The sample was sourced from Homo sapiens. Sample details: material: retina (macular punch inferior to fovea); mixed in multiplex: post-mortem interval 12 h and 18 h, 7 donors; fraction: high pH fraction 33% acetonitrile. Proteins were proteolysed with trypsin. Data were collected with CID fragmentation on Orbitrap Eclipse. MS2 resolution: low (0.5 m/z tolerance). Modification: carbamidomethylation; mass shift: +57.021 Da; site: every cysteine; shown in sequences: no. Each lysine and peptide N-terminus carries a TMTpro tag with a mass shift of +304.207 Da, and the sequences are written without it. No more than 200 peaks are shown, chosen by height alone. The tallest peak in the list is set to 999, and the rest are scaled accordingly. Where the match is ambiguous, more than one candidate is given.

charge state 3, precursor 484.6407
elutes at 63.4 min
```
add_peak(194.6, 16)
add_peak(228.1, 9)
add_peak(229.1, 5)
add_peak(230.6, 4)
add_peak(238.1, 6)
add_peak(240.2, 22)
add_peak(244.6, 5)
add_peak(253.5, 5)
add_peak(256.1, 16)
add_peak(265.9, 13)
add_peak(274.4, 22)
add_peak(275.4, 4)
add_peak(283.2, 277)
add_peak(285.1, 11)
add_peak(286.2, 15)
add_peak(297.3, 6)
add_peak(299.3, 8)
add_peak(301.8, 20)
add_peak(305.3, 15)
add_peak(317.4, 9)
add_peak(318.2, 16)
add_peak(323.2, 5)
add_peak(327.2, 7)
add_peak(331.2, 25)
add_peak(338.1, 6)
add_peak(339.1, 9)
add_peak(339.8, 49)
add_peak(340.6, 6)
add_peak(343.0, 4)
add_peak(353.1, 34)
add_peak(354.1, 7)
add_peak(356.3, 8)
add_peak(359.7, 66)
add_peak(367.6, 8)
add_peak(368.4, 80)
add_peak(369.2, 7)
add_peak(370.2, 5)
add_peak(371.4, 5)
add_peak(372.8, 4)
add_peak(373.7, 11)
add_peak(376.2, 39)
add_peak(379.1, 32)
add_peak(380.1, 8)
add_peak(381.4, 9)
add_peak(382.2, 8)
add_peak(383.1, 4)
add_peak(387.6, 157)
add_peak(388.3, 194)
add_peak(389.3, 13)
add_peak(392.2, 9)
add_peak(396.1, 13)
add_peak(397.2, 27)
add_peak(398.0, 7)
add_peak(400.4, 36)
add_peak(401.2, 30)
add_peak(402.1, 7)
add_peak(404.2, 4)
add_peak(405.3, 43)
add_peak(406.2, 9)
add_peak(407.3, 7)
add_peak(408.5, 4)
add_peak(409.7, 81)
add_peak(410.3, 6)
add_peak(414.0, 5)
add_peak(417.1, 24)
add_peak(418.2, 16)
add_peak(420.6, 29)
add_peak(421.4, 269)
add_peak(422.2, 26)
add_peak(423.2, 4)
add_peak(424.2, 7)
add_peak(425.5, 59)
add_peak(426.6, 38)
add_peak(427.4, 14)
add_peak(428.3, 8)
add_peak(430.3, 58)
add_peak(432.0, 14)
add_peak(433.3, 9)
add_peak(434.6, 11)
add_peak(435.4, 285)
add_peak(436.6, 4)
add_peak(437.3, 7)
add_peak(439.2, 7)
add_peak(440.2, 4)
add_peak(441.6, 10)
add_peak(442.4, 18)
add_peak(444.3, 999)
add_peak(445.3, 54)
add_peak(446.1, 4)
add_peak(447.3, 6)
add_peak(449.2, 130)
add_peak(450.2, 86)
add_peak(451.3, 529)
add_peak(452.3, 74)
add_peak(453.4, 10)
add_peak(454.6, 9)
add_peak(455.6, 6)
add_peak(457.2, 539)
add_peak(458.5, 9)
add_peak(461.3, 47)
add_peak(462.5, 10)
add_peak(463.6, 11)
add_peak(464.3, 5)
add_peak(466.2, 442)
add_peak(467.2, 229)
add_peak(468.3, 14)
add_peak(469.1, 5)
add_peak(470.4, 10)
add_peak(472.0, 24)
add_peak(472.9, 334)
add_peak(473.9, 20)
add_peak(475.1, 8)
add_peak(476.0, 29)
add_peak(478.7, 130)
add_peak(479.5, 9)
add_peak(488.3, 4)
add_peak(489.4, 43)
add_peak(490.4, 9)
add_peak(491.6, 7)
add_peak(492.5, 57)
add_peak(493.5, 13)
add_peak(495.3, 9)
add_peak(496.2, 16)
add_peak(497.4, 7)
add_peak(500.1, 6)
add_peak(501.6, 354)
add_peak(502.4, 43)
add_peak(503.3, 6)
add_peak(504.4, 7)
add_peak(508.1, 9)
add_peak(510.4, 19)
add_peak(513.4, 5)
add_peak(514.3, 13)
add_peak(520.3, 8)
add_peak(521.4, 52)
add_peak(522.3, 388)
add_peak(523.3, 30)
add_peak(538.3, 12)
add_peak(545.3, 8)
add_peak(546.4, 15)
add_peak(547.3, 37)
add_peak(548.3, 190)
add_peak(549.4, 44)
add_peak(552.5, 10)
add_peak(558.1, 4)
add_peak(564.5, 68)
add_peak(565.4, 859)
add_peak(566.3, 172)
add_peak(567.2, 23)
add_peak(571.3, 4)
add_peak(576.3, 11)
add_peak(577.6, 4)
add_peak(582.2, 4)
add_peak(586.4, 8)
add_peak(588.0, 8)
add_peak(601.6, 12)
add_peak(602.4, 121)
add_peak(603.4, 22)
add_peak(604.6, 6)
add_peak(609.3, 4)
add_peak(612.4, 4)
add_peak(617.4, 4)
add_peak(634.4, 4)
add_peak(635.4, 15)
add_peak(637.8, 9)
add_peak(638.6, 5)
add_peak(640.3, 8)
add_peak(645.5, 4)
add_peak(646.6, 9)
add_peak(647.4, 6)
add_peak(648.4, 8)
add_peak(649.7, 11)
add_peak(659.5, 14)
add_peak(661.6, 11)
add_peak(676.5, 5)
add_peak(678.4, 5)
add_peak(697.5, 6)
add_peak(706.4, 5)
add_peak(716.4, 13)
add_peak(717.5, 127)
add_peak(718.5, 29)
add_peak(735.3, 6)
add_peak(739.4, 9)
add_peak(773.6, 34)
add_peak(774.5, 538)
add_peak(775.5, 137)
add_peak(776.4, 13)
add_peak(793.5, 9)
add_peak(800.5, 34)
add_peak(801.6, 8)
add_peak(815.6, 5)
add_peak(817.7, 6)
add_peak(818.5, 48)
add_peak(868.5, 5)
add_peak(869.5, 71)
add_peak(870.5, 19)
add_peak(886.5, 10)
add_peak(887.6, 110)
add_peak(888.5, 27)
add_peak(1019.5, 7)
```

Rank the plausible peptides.
1. ALLDGLNK (high, 99%)

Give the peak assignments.
444.3: b6++; 565.4: y2; 774.5: b5; 451.3: y1; 501.6: b7++; 435.4: b6-H2O++; 283.2: y2++; 548.3: y2-NH3; 566.3: y2 13C; 387.6: b5++; 775.5: b5 13C; 478.7: precursor-H2O+++; 717.5: b4; 602.4: b3; 887.6: b6; 368.4: y4++; 452.3: y1 13C; 869.5: b6-H2O; 461.3: a2; 549.4: y2-NH3 13C; 489.4: b2; 376.2: b1; 547.3: y2-H2O; 888.5: b6 13C; 603.4: b3 13C; 870.5: b6-H2O 13C; 490.4: b2 13C

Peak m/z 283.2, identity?
The ion y2++ gives the peak at m/z 283.2; it corresponds to the last 2 residues (NK), charge 2+.

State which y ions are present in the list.
y1, y2 and y4.